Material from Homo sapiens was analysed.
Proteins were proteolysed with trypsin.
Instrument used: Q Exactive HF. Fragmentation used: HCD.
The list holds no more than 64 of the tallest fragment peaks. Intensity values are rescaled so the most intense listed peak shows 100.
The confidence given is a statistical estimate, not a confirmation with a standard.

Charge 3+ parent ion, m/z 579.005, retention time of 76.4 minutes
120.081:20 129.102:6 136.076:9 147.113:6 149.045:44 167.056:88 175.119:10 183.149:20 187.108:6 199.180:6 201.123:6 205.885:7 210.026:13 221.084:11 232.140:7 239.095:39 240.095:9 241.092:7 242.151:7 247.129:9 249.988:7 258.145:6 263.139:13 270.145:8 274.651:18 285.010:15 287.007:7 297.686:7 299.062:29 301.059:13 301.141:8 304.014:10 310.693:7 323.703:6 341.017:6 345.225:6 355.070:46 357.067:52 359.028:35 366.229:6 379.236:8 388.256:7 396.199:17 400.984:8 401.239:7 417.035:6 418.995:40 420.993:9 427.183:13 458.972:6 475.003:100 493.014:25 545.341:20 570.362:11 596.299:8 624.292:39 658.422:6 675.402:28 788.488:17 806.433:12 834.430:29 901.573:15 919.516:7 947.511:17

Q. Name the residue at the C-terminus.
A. Lysine [K].

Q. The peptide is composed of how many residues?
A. The peptide is 15 residues long.

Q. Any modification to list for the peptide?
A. Yes, it is modified: cyclisation to pyroglutamate on the N-terminus.

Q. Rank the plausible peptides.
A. {"[-17.0265]-QRQPMPIILSSLLQK": 0.99}

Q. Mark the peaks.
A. y1-18 (129.102), y1 (147.113), b4^2+ (247.129), y2-17 (258.145), y3 (388.256), b3 (396.199), y5-18 (570.362), a5 (596.299), b5 (624.292), y6 (675.402), y7 (788.488), a7 (806.433), b7 (834.430), y8 (901.573), a8 (919.516), b8 (947.511)

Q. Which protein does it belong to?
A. NACHT, LRR and PYD domains-containing protein 9 (NLRP9, Q7RTR0), residues 249 to 263.

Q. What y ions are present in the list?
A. y1, y3, y6, y7 and y8.

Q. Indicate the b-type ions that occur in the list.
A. b3, b4, b5, b7 and b8.

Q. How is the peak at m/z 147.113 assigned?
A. That's y1 at m/z 147.113, in other words the last residue (K), charge 1+.